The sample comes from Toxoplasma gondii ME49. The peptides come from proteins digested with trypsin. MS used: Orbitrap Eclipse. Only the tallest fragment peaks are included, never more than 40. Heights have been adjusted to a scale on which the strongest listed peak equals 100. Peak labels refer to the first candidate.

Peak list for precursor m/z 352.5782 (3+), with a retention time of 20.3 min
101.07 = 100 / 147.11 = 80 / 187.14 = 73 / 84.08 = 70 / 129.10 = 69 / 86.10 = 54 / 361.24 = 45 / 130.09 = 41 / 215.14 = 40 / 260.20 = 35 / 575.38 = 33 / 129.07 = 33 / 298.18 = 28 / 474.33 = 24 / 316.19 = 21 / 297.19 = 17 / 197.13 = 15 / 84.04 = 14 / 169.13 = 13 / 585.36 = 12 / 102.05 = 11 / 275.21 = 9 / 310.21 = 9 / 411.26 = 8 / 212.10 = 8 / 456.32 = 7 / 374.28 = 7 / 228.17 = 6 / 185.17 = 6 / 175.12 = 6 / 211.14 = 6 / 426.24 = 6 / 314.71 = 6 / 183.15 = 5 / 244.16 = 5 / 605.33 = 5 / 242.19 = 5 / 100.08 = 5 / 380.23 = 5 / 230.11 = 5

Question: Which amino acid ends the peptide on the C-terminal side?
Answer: Lysine, i.e. K.

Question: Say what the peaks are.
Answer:
* 147.11 = y1
* 275.21 = y2
* 374.28 = y3
* 228.17 = b2
* 129.10 = y1-H2O
* 130.09 = y1-NH3
* 211.14 = b2-NH3
* 310.21 = b3-NH3
* 84.04 = Imm-E-H2O
* 84.08 = Imm-K-NH3
* 86.10 = Imm-L/I
* 102.05 = Imm-E

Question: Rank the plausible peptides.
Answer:
- KVVLEIVKK (fairly confident)

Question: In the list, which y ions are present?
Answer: y1, y2 and y3.

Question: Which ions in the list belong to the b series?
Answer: b2.

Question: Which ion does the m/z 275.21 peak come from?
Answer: The ion y2 gives the peak at m/z 275.21; it corresponds to the last 2 residues (KK), charge 1+.